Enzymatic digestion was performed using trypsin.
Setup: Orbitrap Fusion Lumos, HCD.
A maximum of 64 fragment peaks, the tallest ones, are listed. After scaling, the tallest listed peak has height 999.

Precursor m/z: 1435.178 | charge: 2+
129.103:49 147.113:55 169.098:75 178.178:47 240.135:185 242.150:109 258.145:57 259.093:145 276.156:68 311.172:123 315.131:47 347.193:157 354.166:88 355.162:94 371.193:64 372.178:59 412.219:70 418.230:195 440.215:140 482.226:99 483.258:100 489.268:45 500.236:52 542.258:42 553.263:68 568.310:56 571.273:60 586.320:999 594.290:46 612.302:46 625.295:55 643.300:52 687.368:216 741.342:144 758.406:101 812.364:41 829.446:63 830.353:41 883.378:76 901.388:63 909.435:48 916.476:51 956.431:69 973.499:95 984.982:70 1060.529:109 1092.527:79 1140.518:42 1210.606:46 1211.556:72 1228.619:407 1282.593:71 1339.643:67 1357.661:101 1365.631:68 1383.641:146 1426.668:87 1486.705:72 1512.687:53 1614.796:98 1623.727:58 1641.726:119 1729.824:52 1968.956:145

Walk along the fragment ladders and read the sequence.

The 2+ precursor ion, m/z 1435.178, has neutral mass 2868.341 Da.

y series | from C-terminus | start H2O + H+ (19.018):
y1 147.113: +128.095 = K
y2 276.156: +129.043 = E
y3 347.193: +71.037 = A
y4 418.230: +71.037 = A
y5 489.268: +71.038 = A
y6 586.320: +97.052 = P
y7 687.368: +101.048 = T
y8 758.406: +71.038 = A
y9 829.446: +71.040 = A
y10 916.476: +87.030 = S
y11 973.499: +57.023 = G
y12 1060.529: +87.030 = S
y14 1228.619: +168.090 = a gap (could be A + P, in either order)
y15 1357.661: +129.042 = E
y16 1486.705: +129.044 = E
y17 1614.796: +128.091 = K
y18 1729.824: +115.028 = D
y 1968.956: +239.132 = an open gap
Gap between the last y ion and the whole peptide (MH+): 900.39 = an open gap

b ions, from the N-terminus, starting at a proton (1.007):
b2 259.093: +258.086 = perhaps E + E
b3 372.178: +113.085 = L/I
b4 500.236: +128.058 = Q
b5 571.273: +71.037 = A
b 830.353: +259.080 = a gap (could be C(+57.02) + V, or M + Q, in either order)
b 901.388: +71.035 = A
b 1140.518: +239.130 = an open gap
b 1383.641: +243.123 = a gap (could be D + K, or R + S, in either order)
b 1512.687: +129.046 = E
b 1641.726: +129.039 = E

Partial sequence: [gap 258.086]LQA[gap 259.080]A[gap 239.130]DKEE[gap 168.090]SGSAATPAAAEK. Any L could be I.

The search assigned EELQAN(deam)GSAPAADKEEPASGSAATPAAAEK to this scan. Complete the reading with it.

258.086 = EE (calculated 258.085)
259.080 = N(deam)GS (calculated 259.080)
239.130 = PAA (calculated 239.127)
168.090 = PA (calculated 168.090)
Total: 2868.326 Da calculated, 2868.341 Da from the precursor.

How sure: 98%
Peak assignments: [(129.103, "y1-H2O"), (147.113, "y1"), (169.098, "AP internal"), (240.135, "APA internal"), (242.150, "LQ internal"), (258.145, "y2-H2O"), (259.093, "b2"), (276.156, "y2"), (311.172, "APAA internal"), (315.131, "QAN(deam) internal"), (347.193, "y3"), (354.166, "b3-H2O"), (355.162, "PAAD internal"), (371.193, "ELQ internal"), (372.178, "b3"), (418.230, "y4"), (440.215, "PAAAE internal"), (482.226, "b4-H2O"), (483.258, "PAADK internal"), (489.268, "y5"), (500.236, "b4"), (553.263, "b5-H2O"), (568.310, "y6-H2O"), (571.273, "b5"), (586.320, "y6"), (612.302, "PAADKE internal"), (687.368, "y7"), (758.406, "y8"), (812.364, "b16-H2O++"), (829.446, "y9"), (830.353, "b8"), (883.378, "b9-H2O"), (901.388, "b9"), (916.476, "y10"), (973.499, "y11"), (984.982, "y21++"), (1060.529, "y12"), (1092.527, "y24++"), (1140.518, "b12"), (1210.606, "y14-H2O"), (1228.619, "y14"), (1339.643, "y15-H2O"), (1357.661, "y15"), (1365.631, "b14-H2O"), (1383.641, "b14"), (1426.668, "parent-NH3++"), (1486.705, "y16"), (1512.687, "b15"), (1614.796, "y17"), (1623.727, "b16-H2O"), (1641.726, "b16"), (1729.824, "y18"), (1968.956, "y21")]